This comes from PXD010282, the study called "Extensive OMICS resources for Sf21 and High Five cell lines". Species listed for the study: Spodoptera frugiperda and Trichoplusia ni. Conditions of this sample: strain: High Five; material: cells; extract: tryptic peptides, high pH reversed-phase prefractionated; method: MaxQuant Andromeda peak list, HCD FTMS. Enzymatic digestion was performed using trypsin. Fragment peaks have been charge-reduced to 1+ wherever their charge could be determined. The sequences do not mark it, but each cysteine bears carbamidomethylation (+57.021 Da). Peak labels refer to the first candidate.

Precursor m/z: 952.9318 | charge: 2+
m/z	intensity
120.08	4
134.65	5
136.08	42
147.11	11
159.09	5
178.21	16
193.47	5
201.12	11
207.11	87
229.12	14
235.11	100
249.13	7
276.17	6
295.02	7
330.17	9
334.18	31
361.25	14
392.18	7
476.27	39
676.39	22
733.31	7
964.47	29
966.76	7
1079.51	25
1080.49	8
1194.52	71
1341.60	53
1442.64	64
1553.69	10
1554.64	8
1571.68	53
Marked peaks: 235.11 b2, 207.11 a2, 1194.52 y10, 1442.64 y12, 1571.68 y13, 1341.60 y11, 136.08 imm. Y, 476.27 y4, 334.18 b3, 964.47 y8, 1079.51 y9, 676.39 y6, 229.12 int. VE, 361.25 y3, 147.11 y1, 201.12 int. SI, 1553.69 y13-H2O, 330.17 int. VET, 1554.64 y13-NH3, 249.13 int. TF, 120.08 imm. F
Call: AYVETFDDCQSIDTIK
How sure: 99%
Modifications: only the fixed ones
Monoisotopic mass: 1903.8510 Da
Precursor mass error: -1.0 ppm
Intensity explained: 91%
Backbone bonds with an ion: 11 of 15
Taxon: Trichoplusia ni